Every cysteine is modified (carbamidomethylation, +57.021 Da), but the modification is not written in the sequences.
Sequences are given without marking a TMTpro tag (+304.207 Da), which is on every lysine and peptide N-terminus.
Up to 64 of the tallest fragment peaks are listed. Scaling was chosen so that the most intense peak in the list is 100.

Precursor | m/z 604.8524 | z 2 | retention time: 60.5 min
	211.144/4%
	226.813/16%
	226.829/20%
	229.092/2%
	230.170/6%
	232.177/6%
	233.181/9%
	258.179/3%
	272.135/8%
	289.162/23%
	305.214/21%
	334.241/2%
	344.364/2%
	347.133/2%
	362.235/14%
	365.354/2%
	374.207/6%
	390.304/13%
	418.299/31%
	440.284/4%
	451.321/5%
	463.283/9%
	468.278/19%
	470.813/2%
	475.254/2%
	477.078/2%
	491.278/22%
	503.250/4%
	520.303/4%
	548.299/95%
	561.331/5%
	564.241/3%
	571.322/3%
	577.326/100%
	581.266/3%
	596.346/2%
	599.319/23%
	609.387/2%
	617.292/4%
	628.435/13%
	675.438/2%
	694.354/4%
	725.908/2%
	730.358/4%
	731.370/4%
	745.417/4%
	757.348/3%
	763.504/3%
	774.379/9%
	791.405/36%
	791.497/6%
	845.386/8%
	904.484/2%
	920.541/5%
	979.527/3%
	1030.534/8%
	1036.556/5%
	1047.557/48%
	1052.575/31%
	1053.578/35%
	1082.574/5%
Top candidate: LPIYENR [0.80]; alternatively LPLYENR [0.15]
Leucine and isoleucine cannot be told apart here.
Peaks accounted for, assuming the first:
272.135  y2-NH3+
289.162  y2+
305.214  intact tag
374.207  internal PIY
390.304  a1+
418.299  b1+
503.250  internal PIYE
564.241  y4-NH3+
581.266  y4+
617.292  internal PIYEN
628.435  b3+
694.354  y5+
763.504  a4+
774.379  y6-NH3+
791.405  y6+
791.497  b4+
920.541  b5+

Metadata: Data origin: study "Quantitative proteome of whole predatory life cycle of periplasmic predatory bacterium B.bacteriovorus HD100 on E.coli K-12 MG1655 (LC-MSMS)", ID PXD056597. The origin of the sample is Bdellovibrio bacteriovorus HD100. Sample conditions: strain: HD100 and K-12 MG1655; material: cell pellet; genotype: wild type; medium: Ca/HEPES buffer. The digesting enzyme was trypsin. MS instrument: Orbitrap Fusion Lumos.